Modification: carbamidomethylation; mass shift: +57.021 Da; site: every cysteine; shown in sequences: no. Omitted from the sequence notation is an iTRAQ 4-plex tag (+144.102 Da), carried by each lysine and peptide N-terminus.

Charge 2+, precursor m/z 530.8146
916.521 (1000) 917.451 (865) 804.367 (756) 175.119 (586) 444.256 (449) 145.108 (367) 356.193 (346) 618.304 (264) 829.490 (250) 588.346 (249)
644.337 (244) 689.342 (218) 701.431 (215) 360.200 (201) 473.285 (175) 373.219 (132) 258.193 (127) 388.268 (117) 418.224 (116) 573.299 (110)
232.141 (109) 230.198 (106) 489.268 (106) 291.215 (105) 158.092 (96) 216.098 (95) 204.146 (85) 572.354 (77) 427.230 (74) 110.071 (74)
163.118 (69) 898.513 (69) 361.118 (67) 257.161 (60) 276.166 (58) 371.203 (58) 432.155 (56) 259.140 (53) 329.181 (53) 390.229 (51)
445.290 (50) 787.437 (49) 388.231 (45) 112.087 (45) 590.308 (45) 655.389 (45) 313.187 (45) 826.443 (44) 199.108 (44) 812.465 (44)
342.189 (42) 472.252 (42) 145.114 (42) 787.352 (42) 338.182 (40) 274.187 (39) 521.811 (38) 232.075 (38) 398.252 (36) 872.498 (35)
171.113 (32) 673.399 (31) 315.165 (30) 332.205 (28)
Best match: SQIVTNVR 99%
Calculated mass: 1059.6158 Da; Share of listed intensity explained: 33%; Backbone bonds with an ion: 7 of 7; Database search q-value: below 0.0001; Organism: Mus musculus; Neutral mass: 1059.615 Da
Peak annotations: 112.087 R-17 immonium, 145.108 cleaved tag, 158.092 y(1)-17, 175.119 y(1), 204.146 a(1), 232.141 b(1), 257.161 y(2)-17, 274.187 y(2), 315.165 internal VTN, 332.205 a(2), 342.189 b(2)-18, 360.200 b(2), 371.203 y(3)-17, 388.231 y(3), 445.290 a(3), 472.252 y(4)-17, 473.285 b(3), 521.811 prec-18(2+), 572.354 b(4), 588.346 y(5), 655.389 b(5)-18, 673.399 b(5), 701.431 y(6), 787.437 b(6), 812.465 y(7)-17, 829.490 y(7)

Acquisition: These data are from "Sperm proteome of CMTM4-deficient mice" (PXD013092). Material from Mus musculus was analysed. Recorded for this sample: material: sperm; itraq mix: Cmtm4 knockout and wild type. The enzyme used for digestion was trypsin. The spectra were recorded on Q Exactive.